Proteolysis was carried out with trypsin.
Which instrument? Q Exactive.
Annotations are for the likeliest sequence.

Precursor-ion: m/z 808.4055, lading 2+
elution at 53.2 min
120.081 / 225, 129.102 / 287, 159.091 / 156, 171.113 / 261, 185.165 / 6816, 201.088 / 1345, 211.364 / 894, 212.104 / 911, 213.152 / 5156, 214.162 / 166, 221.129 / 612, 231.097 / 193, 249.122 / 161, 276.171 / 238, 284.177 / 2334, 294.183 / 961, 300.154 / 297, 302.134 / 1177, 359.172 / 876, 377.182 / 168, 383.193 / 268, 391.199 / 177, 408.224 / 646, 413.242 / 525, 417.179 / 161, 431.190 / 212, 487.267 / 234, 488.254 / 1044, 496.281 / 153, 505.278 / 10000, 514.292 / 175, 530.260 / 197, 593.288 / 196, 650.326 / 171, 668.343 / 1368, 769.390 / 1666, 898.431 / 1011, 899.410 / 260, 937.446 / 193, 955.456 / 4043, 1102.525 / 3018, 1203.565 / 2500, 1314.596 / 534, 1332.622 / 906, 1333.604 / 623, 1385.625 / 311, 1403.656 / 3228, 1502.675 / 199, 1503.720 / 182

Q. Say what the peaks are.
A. 294.183 [y2 +FK], 408.224 [y3 +N], 505.278 [y4 +P], 668.343 [y5 +Y], 769.390 [y6 +T], 898.431 [y7 +E], 955.456 [y8 +G], 1102.525 [y9 +F], 1203.565 [y10 +T], 1332.622 [y11 +E], 1403.656 [y12 +A], 413.242 [b4], 514.292 [b5 +T], 129.102 [y1-H2O], 276.171 [y2-H2O], 391.199 [y3-NH3], 487.267 [y4-H2O], 488.254 [y4-NH3], 937.446 [y8-H2O], 593.288 [y10-H2O++], 1314.596 [y11-H2O], 496.281 [b5-H2O], 185.165 [a2], 171.113 [int VA], 201.088 [int AE], 212.104 [int PN], 231.097 [int ET], 302.134 [int AET], 359.172 [int PNF], 120.081 [F immonium]

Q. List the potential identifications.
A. IVAETFGETYPNFK
Assignment confidence: very strong, 99%
Other possibilities: none

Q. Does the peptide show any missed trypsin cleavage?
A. Count: 0.

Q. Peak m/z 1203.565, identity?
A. m/z 1203.565 represents y10, namely the last 10 residues (TFGETYPNFK), charge 1+.

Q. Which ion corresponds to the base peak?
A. Identity of m/z 505.278: y4 - the last 4 residues (PNFK), charge 1+.

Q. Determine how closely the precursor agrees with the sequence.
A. The error is +2.1 ppm, given a calculated m/z of 808.4038.